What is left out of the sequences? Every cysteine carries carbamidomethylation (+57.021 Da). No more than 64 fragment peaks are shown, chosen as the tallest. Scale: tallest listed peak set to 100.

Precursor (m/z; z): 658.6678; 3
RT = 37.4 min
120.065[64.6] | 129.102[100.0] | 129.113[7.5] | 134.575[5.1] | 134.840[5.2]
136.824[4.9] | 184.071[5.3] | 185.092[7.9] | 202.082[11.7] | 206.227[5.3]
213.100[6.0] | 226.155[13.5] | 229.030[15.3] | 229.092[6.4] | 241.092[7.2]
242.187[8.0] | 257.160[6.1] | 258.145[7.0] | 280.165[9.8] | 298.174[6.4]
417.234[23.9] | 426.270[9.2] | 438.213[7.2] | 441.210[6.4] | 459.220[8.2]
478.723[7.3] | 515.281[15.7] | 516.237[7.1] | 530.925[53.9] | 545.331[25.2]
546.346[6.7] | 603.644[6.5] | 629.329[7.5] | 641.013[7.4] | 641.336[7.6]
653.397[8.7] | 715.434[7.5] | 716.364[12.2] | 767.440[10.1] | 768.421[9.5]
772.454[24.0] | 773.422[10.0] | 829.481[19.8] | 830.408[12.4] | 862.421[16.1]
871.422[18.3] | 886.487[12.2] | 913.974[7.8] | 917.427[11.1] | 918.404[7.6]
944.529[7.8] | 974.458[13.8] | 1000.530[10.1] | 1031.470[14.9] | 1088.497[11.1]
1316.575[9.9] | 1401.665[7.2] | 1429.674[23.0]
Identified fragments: {"y1": 120.065, "int GGS-18": 184.071, "int PS": 185.092, "int GGS": 202.082, "int KP": 226.155, "int GGGG": 229.092, "int LK": 242.187, "b2": 258.145, "int PSI-18": 280.165, "int PSI": 298.174, "y4": 417.234, "int LKPS": 426.270, "b11^2+": 459.220, "b12-18^2+": 478.723, "b5": 515.281, "b13^2+": 516.237, "y5": 545.331, "b7": 629.329, "y7": 715.434, "b8": 716.364, "y8": 772.454, "y9": 829.481, "b10": 830.408, "b22-18^2+": 862.421, "b22^2+": 871.422, "y10": 886.487, "b11": 917.427, "b12": 974.458, "y12": 1000.530, "b13": 1031.470, "b14": 1088.497, "b18": 1316.575, "a19": 1401.665, "b19": 1429.674}
Ranked matches:
1. KEGSIGGSGGSGGGGGGGLKPSIT, probability 0.99
Chemical formula: C80H136N26O32
Bond coverage: 17 of 23
Source protein: Ras/Rap GTPase-activating protein SynGAP (SYNGAP1, Q96PV0)
Position in protein: 1111-1134
Order taken from the database: K1-E2, G3-I5, P21-S22

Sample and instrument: Species: Homo sapiens. Sample conditions: material: frontal cortex; clinical group: Alzheimer's disease. The digest was prepared with Lys-N. For these measurements the instrument was Orbitrap Eclipse and fragmentation was done by HCD.